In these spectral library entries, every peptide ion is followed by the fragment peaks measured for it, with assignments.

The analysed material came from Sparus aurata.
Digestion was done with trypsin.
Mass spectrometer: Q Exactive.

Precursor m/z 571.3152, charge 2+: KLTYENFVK
84.045,9 immonium E-H2O
84.081,94 immonium K-NH3
86.097,42 immonium L/I
101.071,9
101.107,9 a1
102.055,6 immonium E
110.071,7
115.086,10
120.080,38 immonium F
129.102,100 y1-H2O
130.086,17 y1-NH3
133.042,4
136.075,11 immonium Y
143.081,9
147.112,29 y1
159.091,5
173.091,5
173.128,5
175.118,6
185.128,5
197.164,9
200.102,7
201.086,5
224.175,5 b2-H2O
225.159,4 b2-NH3
232.110,6
242.149,4
242.185,8 b2
246.180,7 y2
260.195,5
283.142,5
311.137,5
507.290,6 y4
636.332,5 y5
655.268,5
749.378,6 b6
799.394,7 y6
896.447,6 b7
900.440,25 y7
1013.524,13 y8
Assignment confidence: 0.99

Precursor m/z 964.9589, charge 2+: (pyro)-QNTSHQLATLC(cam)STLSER
136.075,10
144.331,9
147.111,13
175.118,32 y1
179.091,11
196.450,10
228.132,16
266.123,14 internal HQ
391.190,12 y3
442.027,11
504.274,12 y4
523.223,34 a5
533.206,19 b5-H2O
551.217,49 b5
568.245,32
605.320,10 y5
651.279,9 a6
679.274,100 b6
692.353,20 y6
749.872,8 y13-NH3++
758.376,10 y13++
758.879,19
785.811,13
792.359,61 b7
852.381,36 y7
863.396,36 b8
934.430,7
946.431,13 b9-H2O
955.952,10 p-H2O++
956.443,47 p-NH3++
1060.503,7 b10-NH3
1066.512,55 y9
1077.528,9 b10
1137.549,87 y10
1250.633,66 y11
1361.668,11 y12-NH3
1362.650,9
1378.693,62 y12
1464.642,7
1768.024,9
Assignment confidence: 0.99

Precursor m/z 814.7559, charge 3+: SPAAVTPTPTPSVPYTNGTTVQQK
169.132,15
175.118,21
185.091,29 b2
196.452,15
199.106,30 internal TP
233.127,44 internal PY-CO
256.128,37 b3
258.143,17 y2-NH3
261.122,23 internal PY
266.148,16
327.164,27 b4
355.068,23
426.232,40 b5
509.271,18 b6-H2O
527.280,32 b6
603.345,19 y5
609.808,17 y11-H2O++
618.811,66 y11++
725.381,18 b8
761.411,16 y7
804.953,15
805.446,19
806.403,17
807.392,18
848.387,23
875.457,23 y8
878.446,15
879.449,15
905.463,18 b10-H2O
923.479,29 b10
967.468,20
976.503,38 y9
1003.512,16
1038.511,16
1089.551,20 b12-H2O
1152.553,18
1206.631,23 b13
1218.607,16 y11-H2O
1236.615,100 y11
1417.600,18
Assignment confidence: 0.99